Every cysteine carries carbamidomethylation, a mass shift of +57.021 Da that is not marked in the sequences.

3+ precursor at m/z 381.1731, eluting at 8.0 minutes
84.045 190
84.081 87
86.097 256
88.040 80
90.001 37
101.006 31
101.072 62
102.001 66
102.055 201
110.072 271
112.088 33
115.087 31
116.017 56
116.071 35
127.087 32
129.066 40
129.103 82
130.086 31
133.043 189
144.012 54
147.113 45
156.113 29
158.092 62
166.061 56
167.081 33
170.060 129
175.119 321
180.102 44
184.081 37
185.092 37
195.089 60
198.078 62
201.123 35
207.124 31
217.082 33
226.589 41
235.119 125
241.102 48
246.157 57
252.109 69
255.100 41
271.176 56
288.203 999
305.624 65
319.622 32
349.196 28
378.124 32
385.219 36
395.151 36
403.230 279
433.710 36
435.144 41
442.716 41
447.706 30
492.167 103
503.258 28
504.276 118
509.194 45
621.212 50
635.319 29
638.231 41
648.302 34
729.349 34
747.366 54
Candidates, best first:
1) CPHGGETDLR: very strong
Molecular formula: C45H72N16O17S
Calculated mass: 1140.4982 Da
Precursor mass error: -0.6 ppm
Matched intensity: 70%
Backbone bonds with an ion: 8 of 9
From protein: Transcriptional regulator MrpC (mrpC, Q1D244)
Taxon: Myxococcus xanthus
Marked peaks:
84.045 190 immonium E-H2O
84.081 87 ?
86.097 256 immonium L/I
88.040 80 immonium D
90.001 37 ?
101.006 31 ?
101.072 62 ?
102.001 66 ?
102.055 201 immonium E
110.072 271 immonium H
112.088 33 immonium R-NH3
115.087 31 ?
116.017 56 ?
116.071 35 ?
127.087 32 ?
129.066 40 ?
129.103 82 ?
130.086 31 ?
133.043 189 a1
144.012 54 ?
147.113 45 ?
156.113 29 ?
158.092 62 y1-NH3
166.061 56 ?
167.081 33 ?
170.060 129 ?
175.119 321 y1
180.102 44 ?
184.081 37 ?
185.092 37 ?
195.089 60 HG internal
198.078 62 b3^2+
201.123 35 ?
207.124 31 PH-CO internal
217.082 33 TD internal
226.589 41 b4^2+
235.119 125 PH internal
241.102 48 ?
246.157 57 ?
252.109 69 HGG internal
255.100 41 b5^2+
271.176 56 y2-NH3
288.203 999 y2
305.624 65 ?
319.622 32 b6^2+
349.196 28 ?
378.124 32 ?
385.219 36 y3-H2O
395.151 36 b3
403.230 279 y3
433.710 36 y8-H2O^2+
435.144 41 ?
442.716 41 y8^2+
447.706 30 ?
492.167 103 ?
503.258 28 ?
504.276 118 y4
509.194 45 b5
621.212 50 ?
635.319 29 ?
638.231 41 b6
648.302 34 ?
729.349 34 y7-H2O
747.366 54 y7

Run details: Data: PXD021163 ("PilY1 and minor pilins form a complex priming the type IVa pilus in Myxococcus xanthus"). The sample was taken from Myxococcus xanthus DK 1622. The sample: strain: DK1622 derivative. Proteins were subjected to digestion with trypsin. Instrument of acquisition: Q Exactive.